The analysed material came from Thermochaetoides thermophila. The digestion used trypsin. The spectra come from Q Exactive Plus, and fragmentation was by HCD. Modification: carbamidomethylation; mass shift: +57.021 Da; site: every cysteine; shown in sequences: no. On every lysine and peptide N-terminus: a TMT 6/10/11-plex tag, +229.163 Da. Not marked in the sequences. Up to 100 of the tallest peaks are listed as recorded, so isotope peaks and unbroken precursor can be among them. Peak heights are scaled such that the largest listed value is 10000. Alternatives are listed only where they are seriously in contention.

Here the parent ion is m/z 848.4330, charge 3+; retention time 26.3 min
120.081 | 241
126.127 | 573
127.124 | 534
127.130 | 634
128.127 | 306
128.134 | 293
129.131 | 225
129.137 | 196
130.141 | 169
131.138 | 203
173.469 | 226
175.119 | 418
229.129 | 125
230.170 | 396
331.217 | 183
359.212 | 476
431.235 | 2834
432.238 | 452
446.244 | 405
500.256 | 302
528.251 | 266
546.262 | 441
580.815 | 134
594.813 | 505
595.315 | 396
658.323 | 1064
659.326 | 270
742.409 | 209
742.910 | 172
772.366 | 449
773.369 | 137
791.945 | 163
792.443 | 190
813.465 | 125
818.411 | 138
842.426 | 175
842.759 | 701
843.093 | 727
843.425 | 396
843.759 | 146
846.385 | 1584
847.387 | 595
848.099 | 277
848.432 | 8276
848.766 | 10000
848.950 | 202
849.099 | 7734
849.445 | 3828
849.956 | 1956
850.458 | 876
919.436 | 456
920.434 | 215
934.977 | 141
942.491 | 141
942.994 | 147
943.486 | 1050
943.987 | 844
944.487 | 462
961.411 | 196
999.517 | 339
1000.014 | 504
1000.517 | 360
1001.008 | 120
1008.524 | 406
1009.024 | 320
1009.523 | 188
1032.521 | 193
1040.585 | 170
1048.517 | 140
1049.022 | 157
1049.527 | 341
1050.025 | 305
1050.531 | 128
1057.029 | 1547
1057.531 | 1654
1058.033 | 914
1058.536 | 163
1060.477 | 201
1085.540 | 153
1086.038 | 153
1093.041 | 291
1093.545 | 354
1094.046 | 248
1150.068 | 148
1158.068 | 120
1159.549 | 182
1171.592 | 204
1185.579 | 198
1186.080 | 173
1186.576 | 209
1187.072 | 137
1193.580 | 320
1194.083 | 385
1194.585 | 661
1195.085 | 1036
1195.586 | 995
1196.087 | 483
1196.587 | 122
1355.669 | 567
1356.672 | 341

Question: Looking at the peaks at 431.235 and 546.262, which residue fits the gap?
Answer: With a residue mass of 115.027, asparagine (N) with deamidation matches the gap of 115.027.

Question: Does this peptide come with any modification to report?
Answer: Affirmative: deamidation on N16.

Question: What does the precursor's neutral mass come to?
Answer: Mass (neutral) 2542.277 Da, computed as (m/z − 1.00728) × 3.

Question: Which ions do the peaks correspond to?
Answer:
mz,ion
175.119,y1
431.235,y4
546.262,y5
846.385,y7
961.411,y8
1060.477,y9
1159.549,y10
1355.669,y12
943.486,y16^2
1049.527,y18^2
1093.041,y19^2
359.212,b1
446.244,b2
658.323,b4
772.366,b5
919.436,b6
1032.521,b7
594.813,b8^2
742.409,b11^2
791.945,b12^2
942.491,b14^2
999.517,b15^2
1057.029,b16^2
1085.540,b17^2
229.129,y2-NH3
934.977,y16-NH3^2
1171.592,b8-NH3
1048.517,b16-NH3^2
331.217,a1
842.426,precursor-H2O^3
842.759,precursor-NH3^3
848.432,precursor^3
120.081,F immonium
230.170,whole tag
126.127,reporter
127.124,reporter
127.130,reporter
128.127,reporter
128.134,reporter
129.131,reporter
129.137,reporter
130.141,reporter
131.138,reporter
432.238,y4 isotope
595.315,b8^2 isotope
659.326,b4 isotope
742.910,b11^2 isotope
773.369,b5 isotope
792.443,b12^2 isotope
843.093,precursor-NH3^3 isotope
843.425,precursor-NH3^3 2nd isotope
843.759,precursor-NH3^3 3rd isotope
847.387,y7 isotope
848.766,precursor^3 isotope
849.099,precursor^3 2nd isotope
920.434,b6 isotope
942.994,b14^2 isotope
943.987,y16^2 isotope
944.487,y16^2 2nd isotope
1000.014,b15^2 isotope
1000.517,b15^2 2nd isotope
1049.022,b16-NH3^2 isotope
1050.025,y18^2 isotope
1050.531,y18^2 2nd isotope
1057.531,b16^2 isotope
1058.033,b16^2 2nd isotope
1058.536,b16^2 3rd isotope
1086.038,b17^2 isotope
1093.545,y19^2 isotope
1094.046,y19^2 2nd isotope
1356.672,y12 isotope

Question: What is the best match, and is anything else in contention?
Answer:
* ESPDNFIRPVVVDWNN[+0.9840]GQAR: firm